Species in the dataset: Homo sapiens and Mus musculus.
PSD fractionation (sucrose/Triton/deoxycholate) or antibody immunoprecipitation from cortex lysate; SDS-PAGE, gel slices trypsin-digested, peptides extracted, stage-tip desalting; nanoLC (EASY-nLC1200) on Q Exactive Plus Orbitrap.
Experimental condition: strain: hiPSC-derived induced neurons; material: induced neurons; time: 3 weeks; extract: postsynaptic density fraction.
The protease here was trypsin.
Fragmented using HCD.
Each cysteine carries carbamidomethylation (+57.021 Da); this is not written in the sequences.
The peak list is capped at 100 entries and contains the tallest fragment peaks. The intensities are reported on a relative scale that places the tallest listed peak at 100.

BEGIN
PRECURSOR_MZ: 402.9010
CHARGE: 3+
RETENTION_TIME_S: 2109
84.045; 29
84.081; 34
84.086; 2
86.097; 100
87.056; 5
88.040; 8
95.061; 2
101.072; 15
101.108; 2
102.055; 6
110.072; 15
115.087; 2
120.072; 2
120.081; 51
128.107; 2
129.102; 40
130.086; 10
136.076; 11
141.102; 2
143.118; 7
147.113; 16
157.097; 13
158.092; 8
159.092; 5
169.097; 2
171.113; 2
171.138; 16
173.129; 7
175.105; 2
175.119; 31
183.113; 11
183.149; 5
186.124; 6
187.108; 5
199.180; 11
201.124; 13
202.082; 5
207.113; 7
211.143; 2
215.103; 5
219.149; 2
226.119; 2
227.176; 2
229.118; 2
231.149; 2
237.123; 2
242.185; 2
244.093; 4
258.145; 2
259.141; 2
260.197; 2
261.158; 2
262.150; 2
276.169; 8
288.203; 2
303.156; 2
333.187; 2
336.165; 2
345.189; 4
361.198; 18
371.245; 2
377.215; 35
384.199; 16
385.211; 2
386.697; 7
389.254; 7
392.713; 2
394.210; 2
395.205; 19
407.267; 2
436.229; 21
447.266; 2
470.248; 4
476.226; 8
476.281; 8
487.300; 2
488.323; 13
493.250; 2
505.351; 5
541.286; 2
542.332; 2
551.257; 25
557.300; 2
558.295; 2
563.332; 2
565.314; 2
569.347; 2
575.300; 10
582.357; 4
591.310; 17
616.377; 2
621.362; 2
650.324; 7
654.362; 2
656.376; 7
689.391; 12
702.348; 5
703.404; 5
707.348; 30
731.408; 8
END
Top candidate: KLFVQDVTTR
Conf.: high
Elemental formula: C54H91N15O16 | Calculated monoisotopic mass: 1205.6768 Da | Error: +3.6 ppm | Intensity explained: 44% | Bonds covered: 8 of 9
Fragment assignments: immonium Q-17 at 84.045, immonium K-17 at 84.081, immonium L/I at 86.097, immonium D at 88.040, immonium Q at 101.072, a1 at 101.108, immonium F at 120.081, y1-17 at 158.092, y1 at 175.119, b3-18^2 at 186.124, b2 at 242.185, y2-17 at 259.141, y2 at 276.169, b3-18 at 371.245, y3 at 377.215, b3 at 389.254, y4 at 476.281, b4 at 488.323, y5 at 591.310, b5 at 616.377, y6-17 at 702.348, b6 at 731.408